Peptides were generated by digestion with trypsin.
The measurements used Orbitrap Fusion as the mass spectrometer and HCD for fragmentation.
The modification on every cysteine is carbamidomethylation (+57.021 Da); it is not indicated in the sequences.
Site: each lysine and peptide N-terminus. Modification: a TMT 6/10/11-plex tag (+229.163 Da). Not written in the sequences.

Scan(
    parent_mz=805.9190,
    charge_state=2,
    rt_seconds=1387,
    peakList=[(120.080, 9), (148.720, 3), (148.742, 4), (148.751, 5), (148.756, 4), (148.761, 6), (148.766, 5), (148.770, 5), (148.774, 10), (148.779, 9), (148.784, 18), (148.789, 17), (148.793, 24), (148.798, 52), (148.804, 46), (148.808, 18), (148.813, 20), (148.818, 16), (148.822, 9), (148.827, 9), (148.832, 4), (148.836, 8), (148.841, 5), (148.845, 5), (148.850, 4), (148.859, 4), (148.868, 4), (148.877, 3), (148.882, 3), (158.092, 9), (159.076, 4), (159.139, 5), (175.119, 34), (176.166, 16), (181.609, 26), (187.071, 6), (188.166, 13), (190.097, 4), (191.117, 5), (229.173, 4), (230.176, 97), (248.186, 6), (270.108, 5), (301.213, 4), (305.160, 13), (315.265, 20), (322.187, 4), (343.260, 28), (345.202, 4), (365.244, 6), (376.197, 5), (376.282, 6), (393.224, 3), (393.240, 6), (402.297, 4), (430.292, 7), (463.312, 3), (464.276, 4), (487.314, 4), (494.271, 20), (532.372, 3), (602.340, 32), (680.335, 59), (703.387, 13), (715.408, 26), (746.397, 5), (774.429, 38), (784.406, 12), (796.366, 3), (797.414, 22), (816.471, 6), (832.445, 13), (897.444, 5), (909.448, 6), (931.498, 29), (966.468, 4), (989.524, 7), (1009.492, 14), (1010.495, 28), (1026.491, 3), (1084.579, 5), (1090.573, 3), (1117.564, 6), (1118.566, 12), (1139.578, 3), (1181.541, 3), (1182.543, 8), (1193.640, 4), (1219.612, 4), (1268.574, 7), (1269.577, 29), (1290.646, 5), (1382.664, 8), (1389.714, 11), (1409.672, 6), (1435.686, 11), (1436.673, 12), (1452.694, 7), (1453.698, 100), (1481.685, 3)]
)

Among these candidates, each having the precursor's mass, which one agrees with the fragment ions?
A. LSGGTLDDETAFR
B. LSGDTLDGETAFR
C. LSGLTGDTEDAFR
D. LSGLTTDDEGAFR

Final answer: B, LSGDTLDGETAFR.

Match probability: 99%
Ions assigned:
680.335 y6
175.119 y1
602.340 b4
931.498 b7
343.260 b1
797.414 p-NH3^2
315.265 a1
494.271 y4
1009.492 y9
305.160 y2-NH3
703.387 b5
120.080 F immonium
158.092 y1-NH3
430.292 b2
1268.574 y12
816.471 b6
1117.564 b9
376.197 y3-NH3
322.187 y2
402.297 a2
487.314 b3
1181.541 y11
393.224 y3